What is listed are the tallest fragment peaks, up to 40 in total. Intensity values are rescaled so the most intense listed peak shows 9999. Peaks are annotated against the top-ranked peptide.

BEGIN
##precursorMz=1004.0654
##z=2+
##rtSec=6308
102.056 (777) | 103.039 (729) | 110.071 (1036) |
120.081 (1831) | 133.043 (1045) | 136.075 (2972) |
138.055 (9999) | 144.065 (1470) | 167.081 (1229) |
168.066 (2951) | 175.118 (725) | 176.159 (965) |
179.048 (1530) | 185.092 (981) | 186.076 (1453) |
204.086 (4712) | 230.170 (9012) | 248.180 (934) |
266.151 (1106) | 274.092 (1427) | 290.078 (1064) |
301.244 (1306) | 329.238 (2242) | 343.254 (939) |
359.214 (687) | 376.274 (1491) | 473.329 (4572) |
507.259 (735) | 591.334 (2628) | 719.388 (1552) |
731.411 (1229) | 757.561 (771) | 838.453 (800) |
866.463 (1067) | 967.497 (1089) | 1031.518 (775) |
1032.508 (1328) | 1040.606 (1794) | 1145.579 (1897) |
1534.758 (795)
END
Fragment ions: y1 +K[TMT6plex] 376.274, y2 +P 473.329, y4 +EE 731.411, y7 +PLV 1040.606, b1 +[TMT6plex]-V 329.238, b3 +FD 591.334, b4 +Q 719.388, b5 +F 866.463, b6 +T 967.497, a1 301.244, Imm-E 102.056, Imm-F 120.081, whole tag 230.170
Putative IDs: {"[TMT6plex]-VFDQFTPLVEEPK[TMT6plex]": "very strong"}
PTMs: a TMT 6/10/11-plex tag on the N-terminus and a TMT 6/10/11-plex tag on K13
Molecular formula: C89[13C]8H149N17[15N]2O26
Theoretical neutral mass: 2006.1130 Da
Precursor mass error: +1.6 ppm
Matched intensity: 40%
Backbone bonds with an ion: 8 of 12
Protein's organism: Equus caballus
Neutral mass: 2006.116 Da
Specificity: one end was not made by the enzyme

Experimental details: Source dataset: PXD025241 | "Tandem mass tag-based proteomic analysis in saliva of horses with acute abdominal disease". Organism(s): Equus caballus. Experimental condition: material: saliva; mixed conditions: acute abdominal disease and healthy horses with pooled internal standard. Proteins were subjected to digestion with trypsin. Spectrometer: Q Exactive Plus.